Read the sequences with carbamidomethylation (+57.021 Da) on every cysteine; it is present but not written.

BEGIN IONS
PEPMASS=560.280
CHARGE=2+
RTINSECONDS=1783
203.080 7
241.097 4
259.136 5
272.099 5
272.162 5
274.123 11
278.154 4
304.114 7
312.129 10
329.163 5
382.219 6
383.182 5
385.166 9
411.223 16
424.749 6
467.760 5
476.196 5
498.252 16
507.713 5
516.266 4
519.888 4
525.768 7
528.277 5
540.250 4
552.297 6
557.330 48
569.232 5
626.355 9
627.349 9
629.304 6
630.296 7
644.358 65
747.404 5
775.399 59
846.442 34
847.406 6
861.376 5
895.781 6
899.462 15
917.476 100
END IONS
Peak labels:
- 557.33: y5
- 644.36: y6 +S
- 775.40: y7 +M
- 846.44: y8 +A
- 917.48: y9 +A
- 274.12: b3 +AMA
- 476.20: b5 +AM
- 626.36: y6-H2O
- 899.46: y9-H2O
- 411.22: int. PAEL
Putative peptide: AMAAMSPAELK
Assignment confidence: 0.99
Lower-ranked matches: nothing close
Molecular formula: C47H82N12O15S2
Monoisotopic mass: 1118.5464 Da
Explained intensity: 67%
Backbone bonds with an ion: 5 of 10
Organism: Caulobacter vibrioides

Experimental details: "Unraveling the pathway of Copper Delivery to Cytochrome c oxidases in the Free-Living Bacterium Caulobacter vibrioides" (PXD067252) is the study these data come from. Origin (species): Caulobacter vibrioides NA1000. Sample conditions: strain: NA1000; material: whole cells. Protease: trypsin. The experiment used timsTOF Pro as its mass spectrometer.